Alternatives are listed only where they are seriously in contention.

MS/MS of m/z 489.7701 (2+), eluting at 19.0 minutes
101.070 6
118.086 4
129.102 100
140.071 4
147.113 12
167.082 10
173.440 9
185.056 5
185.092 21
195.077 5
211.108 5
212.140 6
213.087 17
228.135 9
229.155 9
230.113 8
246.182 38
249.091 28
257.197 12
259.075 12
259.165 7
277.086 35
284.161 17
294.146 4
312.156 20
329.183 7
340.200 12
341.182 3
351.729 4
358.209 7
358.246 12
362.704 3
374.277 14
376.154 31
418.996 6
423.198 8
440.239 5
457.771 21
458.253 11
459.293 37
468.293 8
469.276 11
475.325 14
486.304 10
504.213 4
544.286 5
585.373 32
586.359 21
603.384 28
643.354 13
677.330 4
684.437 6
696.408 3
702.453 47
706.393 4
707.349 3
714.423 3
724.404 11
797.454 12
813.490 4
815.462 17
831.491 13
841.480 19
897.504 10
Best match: M(ox)EVQTKKV
Estimated probability: 99%
Modified residues: oxidation on M1
Explained intensity: 53%
Backbone bonds with an ion: 7 of 7
Source protein: Transcription factor 4 (TCF4, P15884)
Residues: 166-173
Protein's organism: Homo sapiens
Observed mass: 977.526 Da
Stretches of unproven order: none
Fragment matches:
m/z 101.070: immonium Q
m/z 118.086: y1
m/z 213.087: b2-CH4SO
m/z 229.155: y2-NH3
m/z 246.182: y2
m/z 249.091: a2
m/z 259.075: b2-H2O
m/z 277.086: b2
m/z 312.156: b3-CH4SO
m/z 329.183: int VQT
m/z 340.200: int QTK-H2O
m/z 351.729: y6^2+
m/z 358.209: int QTK
m/z 358.246: int TKK
m/z 374.277: y3
m/z 376.154: b3
m/z 457.771: precursor-CH4SO^2+
m/z 475.325: y4
m/z 486.304: int QTKK
m/z 504.213: b4
m/z 585.373: y5-H2O
m/z 586.359: y5-NH3
m/z 603.384: y5
m/z 684.437: y6-H2O
m/z 702.453: y6
m/z 797.454: b7-CH4SO
m/z 813.490: y7-H2O
m/z 831.491: y7

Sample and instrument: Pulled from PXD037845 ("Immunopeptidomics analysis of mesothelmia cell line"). Source species: Homo sapiens. These are peptides measured without any protease digest. MS/MS acquired on Orbitrap Fusion.